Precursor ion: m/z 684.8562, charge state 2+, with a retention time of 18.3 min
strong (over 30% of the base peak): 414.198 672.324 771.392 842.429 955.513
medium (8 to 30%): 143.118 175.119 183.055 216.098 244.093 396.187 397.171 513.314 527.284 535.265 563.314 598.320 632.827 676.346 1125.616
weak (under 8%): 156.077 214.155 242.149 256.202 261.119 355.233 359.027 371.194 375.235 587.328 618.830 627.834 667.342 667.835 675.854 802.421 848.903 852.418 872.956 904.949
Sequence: NEK[+42.0106]IAVHC[+57.0215]TVR (confident, 98%)
Molecular formula: C57H97N19O18S
Error: -0.1 ppm
Share of listed intensity explained: 81%
Protein: Large ribosomal subunit protein uL5 (RPL11, P62913)
Organism: Homo sapiens
Order not shown by the fragments: T9-V10
Peaks accounted for:
175.12  y(1)+
375.24  y(3)+
535.27  y(4)+
672.32  y(5)+
771.39  y(6)+
842.43  y(7)+
955.51  y(8)+
1125.62  y(9)+
563.31  y(9)++
627.83  y(10)++
244.09  b(2)+
414.20  b(3)+
527.28  b(4)+
598.32  b(5)+
618.83  y(10)-H2O++
396.19  b(3)-H2O+
397.17  b(3)-NH3+
216.10  a(2)+
675.85  precursor-H2O++
676.35  precursor-NH3++
355.23  int K[+42.0106]IA
143.12  immonium K(ac)

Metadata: Sample source (organism): Homo sapiens. Experimental condition: run type: fraction series; strain: Jurkat; material: cell lysate; extract: ubiquitinated peptides (COFRADIC enrichment); method: Q Exactive. The digest was prepared with trypsin. Fragmentation technique: HCD.